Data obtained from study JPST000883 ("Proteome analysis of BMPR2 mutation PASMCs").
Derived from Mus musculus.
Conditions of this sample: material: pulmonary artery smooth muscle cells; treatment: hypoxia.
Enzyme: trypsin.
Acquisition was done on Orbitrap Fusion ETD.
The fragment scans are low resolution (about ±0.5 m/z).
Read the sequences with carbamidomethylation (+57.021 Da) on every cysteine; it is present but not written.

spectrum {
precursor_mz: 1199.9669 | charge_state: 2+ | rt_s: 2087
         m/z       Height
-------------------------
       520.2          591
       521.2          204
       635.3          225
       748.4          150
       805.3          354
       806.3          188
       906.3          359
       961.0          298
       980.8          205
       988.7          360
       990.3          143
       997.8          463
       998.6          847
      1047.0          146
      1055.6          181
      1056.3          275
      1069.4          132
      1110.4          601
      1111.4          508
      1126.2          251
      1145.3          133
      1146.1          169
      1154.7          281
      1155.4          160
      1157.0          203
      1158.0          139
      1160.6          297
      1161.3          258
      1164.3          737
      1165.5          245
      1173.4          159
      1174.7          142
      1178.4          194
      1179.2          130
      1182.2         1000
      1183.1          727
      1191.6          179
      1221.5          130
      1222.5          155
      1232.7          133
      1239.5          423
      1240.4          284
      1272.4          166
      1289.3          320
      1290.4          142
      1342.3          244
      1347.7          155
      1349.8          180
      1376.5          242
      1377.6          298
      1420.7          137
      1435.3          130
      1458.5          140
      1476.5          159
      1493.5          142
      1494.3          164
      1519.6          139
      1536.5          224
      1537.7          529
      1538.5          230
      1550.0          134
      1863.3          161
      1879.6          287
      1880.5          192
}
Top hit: CEDGQCICHEGFTGLDCGQR
How sure: 99%
Theoretical neutral mass: 2397.9195 Da | Error: -0.1 ppm | Explained intensity: 40% | Cleavages seen: 11 of 19 | Residues whose order the peaks leave open: C1-E2, G4-I7, G11-F12, C17-R20
Matched peaks: 520.2 y4; 521.2 y4+i; 635.3 y5; 748.4 y6; 805.3 y7; 806.3 y7+i; 906.3 y8; 997.8 y17^2; 1055.6 y18^2; 1110.4 y10; 1111.4 y10+i; 1221.5 y11-18; 1222.5 y11-17; 1239.5 y11; 1240.4 y11+i; 1272.4 b10-17; 1289.3 b10; 1290.4 b10+i; 1376.5 y12; 1476.5 b12-17; 1493.5 b12; 1494.3 b12+i; 1519.6 y13-17; 1536.5 y13; 1879.6 b16; 1880.5 b16+i